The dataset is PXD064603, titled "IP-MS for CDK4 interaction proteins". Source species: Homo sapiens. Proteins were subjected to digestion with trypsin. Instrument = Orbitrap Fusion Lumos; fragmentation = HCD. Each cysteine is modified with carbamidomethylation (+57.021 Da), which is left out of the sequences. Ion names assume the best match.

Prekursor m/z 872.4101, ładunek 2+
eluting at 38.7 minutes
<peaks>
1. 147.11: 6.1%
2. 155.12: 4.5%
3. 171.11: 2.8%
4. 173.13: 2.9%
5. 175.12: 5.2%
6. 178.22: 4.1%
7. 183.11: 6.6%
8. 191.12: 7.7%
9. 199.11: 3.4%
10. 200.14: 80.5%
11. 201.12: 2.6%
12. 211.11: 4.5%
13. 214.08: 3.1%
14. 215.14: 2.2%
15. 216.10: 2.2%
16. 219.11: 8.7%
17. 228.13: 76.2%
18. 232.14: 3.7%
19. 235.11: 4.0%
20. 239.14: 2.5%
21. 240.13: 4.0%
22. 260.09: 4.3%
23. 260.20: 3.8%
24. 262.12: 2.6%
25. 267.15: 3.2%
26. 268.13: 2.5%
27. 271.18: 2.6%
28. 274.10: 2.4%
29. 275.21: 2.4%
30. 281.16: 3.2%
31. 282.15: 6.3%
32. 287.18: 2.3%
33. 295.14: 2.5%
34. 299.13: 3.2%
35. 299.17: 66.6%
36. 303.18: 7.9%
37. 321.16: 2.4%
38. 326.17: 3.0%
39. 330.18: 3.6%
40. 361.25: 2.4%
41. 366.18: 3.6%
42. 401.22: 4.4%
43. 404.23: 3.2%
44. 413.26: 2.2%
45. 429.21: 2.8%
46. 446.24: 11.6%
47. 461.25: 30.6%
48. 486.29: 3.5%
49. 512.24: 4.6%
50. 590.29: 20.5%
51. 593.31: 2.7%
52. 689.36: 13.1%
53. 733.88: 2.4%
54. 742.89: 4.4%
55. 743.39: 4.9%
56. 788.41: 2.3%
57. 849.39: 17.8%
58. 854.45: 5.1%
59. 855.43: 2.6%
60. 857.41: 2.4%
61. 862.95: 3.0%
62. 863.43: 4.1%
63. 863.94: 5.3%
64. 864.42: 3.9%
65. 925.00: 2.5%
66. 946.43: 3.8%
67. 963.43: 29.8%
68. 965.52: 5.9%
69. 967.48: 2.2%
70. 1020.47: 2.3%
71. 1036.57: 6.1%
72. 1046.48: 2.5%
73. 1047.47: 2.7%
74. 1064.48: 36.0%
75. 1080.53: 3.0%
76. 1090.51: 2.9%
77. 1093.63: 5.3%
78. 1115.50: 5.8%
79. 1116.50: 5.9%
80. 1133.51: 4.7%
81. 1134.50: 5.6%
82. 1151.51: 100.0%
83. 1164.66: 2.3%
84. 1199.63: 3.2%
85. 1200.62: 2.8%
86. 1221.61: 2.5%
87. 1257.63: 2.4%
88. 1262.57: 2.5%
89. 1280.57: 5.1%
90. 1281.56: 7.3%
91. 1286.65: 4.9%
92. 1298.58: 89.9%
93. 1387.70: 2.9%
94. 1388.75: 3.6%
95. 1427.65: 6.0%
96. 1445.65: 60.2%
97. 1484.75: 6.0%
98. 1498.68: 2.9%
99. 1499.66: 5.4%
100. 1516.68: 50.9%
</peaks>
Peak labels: -
Peptide: none found
Precursor neutral mass: 1742.806 Da